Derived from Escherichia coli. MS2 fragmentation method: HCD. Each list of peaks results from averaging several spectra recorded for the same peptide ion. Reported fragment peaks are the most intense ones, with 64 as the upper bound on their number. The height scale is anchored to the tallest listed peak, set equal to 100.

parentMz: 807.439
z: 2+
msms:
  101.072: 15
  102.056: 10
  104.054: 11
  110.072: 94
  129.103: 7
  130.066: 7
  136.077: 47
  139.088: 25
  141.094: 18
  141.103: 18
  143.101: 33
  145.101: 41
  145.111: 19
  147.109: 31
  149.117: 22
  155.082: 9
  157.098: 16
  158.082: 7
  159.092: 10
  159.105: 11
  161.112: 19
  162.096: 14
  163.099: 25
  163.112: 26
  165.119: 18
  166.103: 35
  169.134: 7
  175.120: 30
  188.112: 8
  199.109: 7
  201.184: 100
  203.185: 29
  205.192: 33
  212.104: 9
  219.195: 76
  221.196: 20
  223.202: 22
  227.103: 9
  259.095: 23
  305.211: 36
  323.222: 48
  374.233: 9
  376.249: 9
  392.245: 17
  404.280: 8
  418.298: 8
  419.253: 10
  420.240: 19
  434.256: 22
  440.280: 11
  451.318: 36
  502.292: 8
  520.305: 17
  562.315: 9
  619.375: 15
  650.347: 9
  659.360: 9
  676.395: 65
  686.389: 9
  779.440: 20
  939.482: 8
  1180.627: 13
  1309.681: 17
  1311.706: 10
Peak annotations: 175.120 [y1+]; 939.482 [y8+]; 1180.627 [y10+]; 434.256 [b1+]; 562.315 [b2+]; 101.072 [immonium Q]; 102.056 [immonium E]; 110.072 [immonium H]; 159.092 [immonium W]; 305.211 [cleaved tag]
Putative peptide: (+304.21)-EQLAEVAAHWR
P(correct): 0.90
Runners-up: nothing close
Elemental formula: C65[13C]7H112N21[15N]O20; Monoisotopic mass: 1612.8628 Da; From protein: Low specificity L-threonine aldolase (ltaE, P75823); Residues: 318-328; Taxon: Escherichia coli; Order not shown by the fragments: A4-W10